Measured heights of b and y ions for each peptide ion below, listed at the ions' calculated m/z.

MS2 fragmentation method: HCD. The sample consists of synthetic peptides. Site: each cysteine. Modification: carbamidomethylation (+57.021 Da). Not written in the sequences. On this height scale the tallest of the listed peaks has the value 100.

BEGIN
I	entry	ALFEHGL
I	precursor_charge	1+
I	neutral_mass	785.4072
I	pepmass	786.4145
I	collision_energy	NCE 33
[185.128,13] <b(2)>
[326.182,100] <y(3)>
[332.197,17] <b(3)>
[455.225,16] <y(4)>
[461.239,6] <b(4)>
[598.298,27] <b(5)>
[602.293,15] <y(5)>
[655.320,17] <b(6)>
[715.377,4] <y(6)>
END

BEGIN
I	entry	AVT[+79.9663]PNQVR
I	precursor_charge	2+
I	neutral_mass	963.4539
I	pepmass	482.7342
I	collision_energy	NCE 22
[171.113,27] <b(2)>
[175.119,6] <y(1)>
[274.187,5] <y(2)>
[307.174,6] <y(5) 2+>
[352.127,58] <b(3)>
[397.681,18] <y(6) 2+>
[402.246,2] <y(3)>
[447.216,9] <y(7) 2+>
[516.289,5] <y(4)>
[613.342,100] <y(5)>
[691.281,2] <b(6)>
[790.349,1] <b(7)>
[794.356,44] <y(6)>
END

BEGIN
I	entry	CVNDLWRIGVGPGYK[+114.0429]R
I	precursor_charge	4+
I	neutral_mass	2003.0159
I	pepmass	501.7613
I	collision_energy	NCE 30
[175.119,23] <y(1)>
[260.106,35] <b(2)>
[290.664,5] <y(3) 2+>
[367.701,99] <y(5) 2+>
[374.149,7] <b(3)>
[396.212,46] <y(6) 2+>
[417.257,29] <y(2)>
[468.262,5] <y(11) 3+>
[472.724,15] <b(7) 2+>
[489.176,17] <b(4)>
[529.266,5] <b(8) 2+>
[544.299,14] <y(13) 3+>
[557.777,41] <b(9) 2+>
[580.320,57] <y(3)>
[582.313,8] <y(14) 3+>
[602.260,5] <b(5)>
[607.311,6] <b(10) 2+>
[608.849,14] <y(10) 2+>
[635.822,23] <b(11) 2+>
[637.342,100] <y(4)>
[701.889,57] <y(11) 2+>
[734.394,30] <y(5)>
[758.431,22] <y(12) 2+>
[791.416,22] <y(6)>
[815.944,45] <y(13) 2+>
[872.966,5] <y(14) 2+>
[890.484,4] <y(7)>
[944.441,5] <b(7)>
[947.506,4] <y(8)>
[1114.546,11] <b(9)>
END

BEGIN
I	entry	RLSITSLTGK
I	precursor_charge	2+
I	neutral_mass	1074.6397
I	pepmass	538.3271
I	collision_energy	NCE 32
[147.113,48] <y(1)>
[204.134,100] <y(2)>
[270.192,2] <b(2)>
[305.182,75] <y(3)>
[357.224,2] <b(3)>
[386.240,2] <b(7) 2+>
[418.266,8] <y(4)>
[436.764,12] <b(8) 2+>
[460.277,2] <y(9) 2+>
[470.309,8] <b(4)>
[505.298,7] <y(5)>
[571.356,14] <b(5)>
[606.346,6] <y(6)>
[658.388,48] <b(6)>
[771.472,64] <b(7)>
[806.462,4] <y(8)>
[872.520,51] <b(8)>
[919.546,5] <y(9)>
[929.541,36] <b(9)>
END

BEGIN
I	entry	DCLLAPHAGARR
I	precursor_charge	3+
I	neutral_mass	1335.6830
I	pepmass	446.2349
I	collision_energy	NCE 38
[175.119,34] <y(1)>
[265.662,2] <y(5) 2+>
[276.065,41] <b(2)>
[334.191,32] <y(6) 2+>
[382.717,100] <y(7) 2+>
[389.149,5] <b(3)>
[418.236,45] <y(8) 2+>
[459.279,9] <y(4)>
[474.778,42] <y(9) 2+>
[530.316,18] <y(5)>
[531.320,31] <y(10) 2+>
[667.375,6] <y(6)>
[764.427,5] <y(7)>
[835.465,2] <y(8)>
END

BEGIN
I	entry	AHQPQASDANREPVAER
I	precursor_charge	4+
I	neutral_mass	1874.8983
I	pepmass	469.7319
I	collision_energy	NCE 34
[175.119,29] <y(1)>
[209.103,46] <b(2)>
[217.611,5] <b(4) 2+>
[281.640,10] <b(5) 2+>
[286.164,1] <y(5) 2+>
[304.162,5] <y(2)>
[317.159,4] <b(6) 2+>
[337.162,92] <b(3)>
[375.199,27] <y(3)>
[428.735,3] <y(7) 2+>
[434.215,5] <b(4)>
[474.267,7] <y(4)>
[485.757,19] <y(8) 2+>
[521.275,88] <y(9) 2+>
[562.273,16] <b(5)>
[571.320,34] <y(5)>
[578.789,75] <y(10) 2+>
[622.305,100] <y(11) 2+>
[633.310,5] <b(6)>
[653.300,2] <b(12) 2+>
[657.823,77] <y(12) 2+>
[700.362,9] <y(6)>
[721.853,1] <y(13) 2+>
END

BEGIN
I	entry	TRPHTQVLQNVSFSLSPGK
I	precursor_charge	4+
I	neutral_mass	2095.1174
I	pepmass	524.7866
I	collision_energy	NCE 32
[147.113,6] <y(1)>
[204.134,5] <y(2)>
[241.130,5] <b(6) 3+>
[258.156,6] <b(2)>
[301.187,60] <y(3)>
[361.191,17] <b(6) 2+>
[368.205,4] <y(7) 2+>
[388.219,22] <y(4)>
[410.725,47] <b(7) 2+>
[411.721,5] <y(8) 2+>
[454.581,4] <b(12) 3+>
[467.267,34] <b(8) 2+>
[492.268,3] <b(4)>
[501.303,8] <y(5)>
[531.296,60] <b(9) 2+>
[588.318,100] <b(10) 2+>
[593.315,3] <b(5)>
[637.852,7] <b(11) 2+>
[681.368,4] <b(12) 2+>
[721.374,6] <b(6)>
[735.404,26] <y(7)>
[820.442,12] <b(7)>
[822.436,50] <y(8)>
[933.526,15] <b(8)>
[1061.585,4] <b(9)>
END

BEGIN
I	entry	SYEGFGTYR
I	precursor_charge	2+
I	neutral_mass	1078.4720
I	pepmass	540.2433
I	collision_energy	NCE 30
[175.119,8] <y(1)>
[251.103,40] <b(2)>
[322.164,2] <y(5) 2+>
[338.182,6] <y(2)>
[380.145,4] <b(3)>
[437.167,3] <b(4)>
[439.230,6] <y(3)>
[496.251,40] <y(4)>
[643.320,17] <y(5)>
[700.341,91] <y(6)>
[829.384,100] <y(7)>
END

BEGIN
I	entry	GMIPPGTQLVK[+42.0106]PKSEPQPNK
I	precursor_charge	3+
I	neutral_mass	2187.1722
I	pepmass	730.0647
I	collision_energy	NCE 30
[147.113,5] <y(1)>
[189.069,19] <b(2)>
[302.153,7] <b(3)>
[358.208,19] <y(3)>
[512.775,3] <y(9) 2+>
[583.320,12] <y(5)>
[712.362,3] <y(6)>
[799.394,5] <y(7)>
[818.457,3] <y(14) 2+>
[846.968,7] <y(15) 2+>
[895.494,36] <y(16) 2+>
[944.020,100] <y(17) 2+>
[1024.542,16] <y(9)>
[1194.648,5] <y(10)>
END

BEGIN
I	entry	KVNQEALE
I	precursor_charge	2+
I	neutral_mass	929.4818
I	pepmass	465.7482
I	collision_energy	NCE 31
[148.060,100] <y(1)>
[228.171,3] <b(2)>
[261.145,30] <y(2)>
[300.161,15] <b(5) 2+>
[335.680,3] <b(6) 2+>
[342.214,5] <b(3)>
[470.272,13] <b(4)>
[599.315,36] <b(5)>
[670.352,71] <b(6)>
[783.436,19] <b(7)>
END

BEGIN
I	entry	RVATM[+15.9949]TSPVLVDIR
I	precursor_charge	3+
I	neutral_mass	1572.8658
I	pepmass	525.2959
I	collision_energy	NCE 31
[175.119,14] <y(1)>
[288.152,3] <b(5) 2+>
[288.203,23] <y(2)>
[338.676,3] <b(6) 2+>
[403.230,12] <y(3)>
[406.255,16] <y(7) 2+>
[428.262,12] <b(4)>
[502.298,21] <y(4)>
[575.297,20] <b(5)>
[615.382,51] <y(5)>
[676.345,12] <b(6)>
[714.451,15] <y(6)>
[763.377,27] <b(7)>
[811.504,100] <y(7)>
[959.498,4] <b(9)>
END

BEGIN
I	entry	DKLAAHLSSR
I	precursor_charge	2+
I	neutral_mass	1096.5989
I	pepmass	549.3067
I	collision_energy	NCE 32
[175.119,7] <y(1)>
[244.129,25] <b(2)>
[262.151,2] <y(2)>
[300.167,5] <y(5) 2+>
[335.685,5] <y(6) 2+>
[349.183,13] <y(3)>
[357.213,21] <b(3)>
[371.204,10] <y(7) 2+>
[427.746,26] <y(8) 2+>
[428.250,20] <b(4)>
[462.267,17] <y(4)>
[491.793,27] <y(9) 2+>
[499.287,7] <b(5)>
[599.326,41] <y(5)>
[636.346,7] <b(6)>
[670.363,51] <y(6)>
[741.400,100] <y(7)>
[749.430,4] <b(7)>
[836.462,2] <b(8)>
[854.484,61] <y(8)>
END

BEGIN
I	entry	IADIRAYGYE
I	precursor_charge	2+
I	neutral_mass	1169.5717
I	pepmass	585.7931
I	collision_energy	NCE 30
[148.060,62] <y(1)>
[185.128,50] <b(2)>
[300.155,24] <b(3)>
[311.124,25] <y(2)>
[368.145,5] <y(3)>
[569.341,15] <b(5)>
[640.378,9] <b(6)>
[758.347,16] <y(6)>
[803.441,30] <b(7)>
[860.462,60] <b(8)>
[871.431,36] <y(7)>
[986.458,100] <y(8)>
[1023.526,37] <b(9)>
[1057.495,69] <y(9)>
END